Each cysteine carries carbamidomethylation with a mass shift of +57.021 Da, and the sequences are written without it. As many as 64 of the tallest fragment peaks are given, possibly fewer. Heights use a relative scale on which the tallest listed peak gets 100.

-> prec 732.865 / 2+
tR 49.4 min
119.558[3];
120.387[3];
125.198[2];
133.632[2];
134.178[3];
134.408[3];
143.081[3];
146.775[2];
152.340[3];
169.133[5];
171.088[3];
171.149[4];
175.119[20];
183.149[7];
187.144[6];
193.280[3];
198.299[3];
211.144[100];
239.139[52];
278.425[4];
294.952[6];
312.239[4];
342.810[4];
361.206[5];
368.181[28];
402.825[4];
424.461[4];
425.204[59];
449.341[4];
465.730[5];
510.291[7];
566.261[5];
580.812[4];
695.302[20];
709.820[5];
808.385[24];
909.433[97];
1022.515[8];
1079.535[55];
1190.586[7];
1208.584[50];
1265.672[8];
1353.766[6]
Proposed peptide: [+42.0106]-TIEGITLEEFDR
Match probability: 99%
PTMs: acetylation on the N-terminus; Monoisotopic mass: 1463.7144 Da; Protein: tRNA (cytosine(38)-C(5))-methyltransferase (TRDMT1, O14717); Position in protein: 56-67; Species: Homo sapiens; Order not shown by the fragments: T1-I2, E9-D11
Fragment annotation:
* 175.119 = y1
* 239.139 = b2-H2O
* 368.181 = b3-H2O
* 425.204 = b4-H2O
* 566.261 = y4
* 695.302 = y5
* 808.385 = y6
* 909.433 = y7
* 1022.515 = y8
* 1079.535 = y9
* 1208.584 = y10

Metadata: Material from Homo sapiens was analysed. Proteolytic enzyme: trypsin. These are HCD spectra.